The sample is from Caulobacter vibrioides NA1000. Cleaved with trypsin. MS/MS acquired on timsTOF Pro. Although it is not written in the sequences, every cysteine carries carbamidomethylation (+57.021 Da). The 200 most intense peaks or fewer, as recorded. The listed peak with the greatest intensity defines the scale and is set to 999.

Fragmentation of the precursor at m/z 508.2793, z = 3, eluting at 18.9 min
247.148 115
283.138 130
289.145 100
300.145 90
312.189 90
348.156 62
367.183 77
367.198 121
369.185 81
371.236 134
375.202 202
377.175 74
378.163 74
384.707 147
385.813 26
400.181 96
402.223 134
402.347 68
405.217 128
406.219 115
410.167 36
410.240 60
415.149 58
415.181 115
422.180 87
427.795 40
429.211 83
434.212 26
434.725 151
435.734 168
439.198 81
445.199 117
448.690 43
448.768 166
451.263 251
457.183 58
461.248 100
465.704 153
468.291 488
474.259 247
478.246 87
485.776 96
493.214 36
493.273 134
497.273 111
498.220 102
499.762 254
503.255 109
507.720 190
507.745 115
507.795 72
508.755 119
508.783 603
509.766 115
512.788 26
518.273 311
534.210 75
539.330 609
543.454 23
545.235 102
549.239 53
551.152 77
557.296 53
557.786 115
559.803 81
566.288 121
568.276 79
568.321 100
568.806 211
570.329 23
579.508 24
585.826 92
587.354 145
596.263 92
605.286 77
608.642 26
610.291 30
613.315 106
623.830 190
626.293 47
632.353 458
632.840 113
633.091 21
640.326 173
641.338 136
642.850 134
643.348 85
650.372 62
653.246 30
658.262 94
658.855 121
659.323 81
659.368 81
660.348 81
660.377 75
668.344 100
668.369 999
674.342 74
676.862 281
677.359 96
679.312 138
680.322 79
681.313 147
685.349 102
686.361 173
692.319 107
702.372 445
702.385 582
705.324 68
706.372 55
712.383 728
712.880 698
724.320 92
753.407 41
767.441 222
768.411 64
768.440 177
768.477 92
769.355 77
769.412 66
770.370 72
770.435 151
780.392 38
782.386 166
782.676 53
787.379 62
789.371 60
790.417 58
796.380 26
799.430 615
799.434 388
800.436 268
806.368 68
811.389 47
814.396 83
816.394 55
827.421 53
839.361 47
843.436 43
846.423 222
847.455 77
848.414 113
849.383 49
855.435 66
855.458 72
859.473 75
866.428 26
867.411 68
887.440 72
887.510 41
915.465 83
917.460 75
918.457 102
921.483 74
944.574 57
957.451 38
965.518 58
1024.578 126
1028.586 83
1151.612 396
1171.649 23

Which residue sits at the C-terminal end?
Arginine [R].

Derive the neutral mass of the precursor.
1521.816 Da; that is (m/z − 1.00728) times 3.

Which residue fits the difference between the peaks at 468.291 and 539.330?
The residue mass of alanine (A) is 71.037, which matches the gap of 71.039.

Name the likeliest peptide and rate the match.
VAAEQEKVEAPPVR (0.99)

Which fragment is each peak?
371.236 is y3 +PVR; 468.291 is y4 +P; 539.330 is y5 +A; 668.369 is y6 +E; 767.441 is y7 +V; 1024.578 is y9 +EK; 512.788 is y9++; 641.338 is y11++ +EQ; 676.862 is y12++ +A; 712.383 is y13++ +A; 855.458 is b8; 451.263 is y4-NH3; 650.372 is y6-H2O; 632.840 is y11-NH3++; 668.344 is y12-NH3++; 610.291 is b6-H2O; 568.276 is b11-NH3++; 400.181 is int AAEQ; 677.359 is y12++ 13C; 712.880 is y13++ 13C; 768.440 is y7 13C

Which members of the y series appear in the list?
y3, y4, y5, y6, y7, y9, y11, y12 and y13.

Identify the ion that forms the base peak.
The peak at m/z 668.369 is assigned to y6, which represents the last 6 residues (EAPPVR), charge 1+.

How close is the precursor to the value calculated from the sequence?
Theory gives m/z 508.2790; the error is then +0.6 ppm.

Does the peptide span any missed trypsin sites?
The number of missed sites is 1: after K7.